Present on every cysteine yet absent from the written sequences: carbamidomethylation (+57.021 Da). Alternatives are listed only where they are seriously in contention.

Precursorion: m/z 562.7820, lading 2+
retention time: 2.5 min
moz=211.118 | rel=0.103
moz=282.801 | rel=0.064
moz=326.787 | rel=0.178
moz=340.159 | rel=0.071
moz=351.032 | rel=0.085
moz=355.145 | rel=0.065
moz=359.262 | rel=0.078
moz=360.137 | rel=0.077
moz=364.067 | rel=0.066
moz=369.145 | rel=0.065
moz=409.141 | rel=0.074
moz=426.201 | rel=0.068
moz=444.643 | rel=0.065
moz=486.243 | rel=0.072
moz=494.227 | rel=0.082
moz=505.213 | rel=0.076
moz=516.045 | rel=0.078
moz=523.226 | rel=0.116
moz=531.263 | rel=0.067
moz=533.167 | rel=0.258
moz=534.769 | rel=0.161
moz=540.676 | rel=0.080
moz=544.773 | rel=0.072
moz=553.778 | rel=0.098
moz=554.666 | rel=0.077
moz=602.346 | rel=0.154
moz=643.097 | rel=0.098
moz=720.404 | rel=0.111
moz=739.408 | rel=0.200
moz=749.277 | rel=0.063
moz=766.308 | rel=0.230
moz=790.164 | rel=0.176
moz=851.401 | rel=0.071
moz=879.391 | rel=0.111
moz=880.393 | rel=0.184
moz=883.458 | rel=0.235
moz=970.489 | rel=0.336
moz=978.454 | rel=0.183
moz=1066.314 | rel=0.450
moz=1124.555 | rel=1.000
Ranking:
* GPSGSHQDLVK | 99%
Chemical formula: C47H77N15O17; Monoisotopic mass: 1123.5622 Da; Error: -11.3 ppm; Share of listed intensity explained: 50%; Source protein: Fatty acid synthase (FASN, Q71SP7); Species: Bos taurus; Measured neutral mass: 1123.549 Da
Marked peaks: y3 359.262, b6-H2O 505.213, b6 523.226, prec-H2O^2 553.778, y5 602.346, y6 739.408, b8-NH3 749.277, b8 766.308, a9 851.401, b9 879.391, y8 883.458, y9 970.489, b10 978.454, prec 1124.555

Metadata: Sample species: Bos taurus. Conditions of this sample: strain: Holstein (donor dams); material: pooled embryos; setting: developed in vivo; time: blastocyst. Protease used: trypsin. Data were collected on timsTOF Pro.